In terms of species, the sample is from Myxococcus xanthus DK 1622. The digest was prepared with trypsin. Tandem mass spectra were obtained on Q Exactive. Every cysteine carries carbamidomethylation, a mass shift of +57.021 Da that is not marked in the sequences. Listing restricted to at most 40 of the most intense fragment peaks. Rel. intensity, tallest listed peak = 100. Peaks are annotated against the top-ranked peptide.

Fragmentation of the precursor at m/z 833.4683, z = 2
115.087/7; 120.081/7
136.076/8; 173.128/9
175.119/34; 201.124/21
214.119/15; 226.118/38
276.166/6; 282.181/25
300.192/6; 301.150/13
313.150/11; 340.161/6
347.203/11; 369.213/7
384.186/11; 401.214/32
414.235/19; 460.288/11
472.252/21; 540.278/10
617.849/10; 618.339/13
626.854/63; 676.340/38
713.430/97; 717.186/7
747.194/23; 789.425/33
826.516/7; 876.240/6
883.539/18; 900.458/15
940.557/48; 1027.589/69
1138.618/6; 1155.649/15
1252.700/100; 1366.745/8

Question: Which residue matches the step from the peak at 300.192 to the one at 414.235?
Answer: Here the gap is 114.043, a match for asparagine (N) with its residue mass of 114.043.

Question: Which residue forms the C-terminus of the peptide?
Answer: Arginine (R).

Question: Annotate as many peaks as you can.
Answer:
ion	m/z
y1	175.119
y2	276.166
y3	347.203
y4	460.288
y7	713.430
y8	826.516
y9	883.539
y10	940.557
y11	1027.589
y12	1155.649
y13	1252.700
y13++	626.854
y14	1366.745
b2	201.124
b3	300.192
b4	414.235
y12-NH3	1138.618
y13-H2O++	617.849
y13-NH3++	618.339
b3-H2O	282.181
a2	173.128
int. VN	214.119
int. PQ	226.118
int. SVN	301.150
int. PQS	313.150
int. NPQ	340.161
int. PQSGGL	540.278

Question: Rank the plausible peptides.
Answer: LSVNPQSGGLPGVLATR, secure, 99%

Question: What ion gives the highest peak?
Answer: For m/z 1252.700, the assignment is y13: the last 13 residues (PQSGGLPGVLATR), charge 1+.

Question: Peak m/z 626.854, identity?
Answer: m/z 626.854 is assigned as y13++, that is, the last 13 residues (PQSGGLPGVLATR), charge 2+.

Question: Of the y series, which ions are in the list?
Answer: y1, y2, y3, y4, y7, y8, y9, y10, y11, y12, y13 and y14.

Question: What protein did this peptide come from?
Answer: TonB-dependent transporter Oar (oar, P38370), residues 391 to 407 (shared; other genes: 1).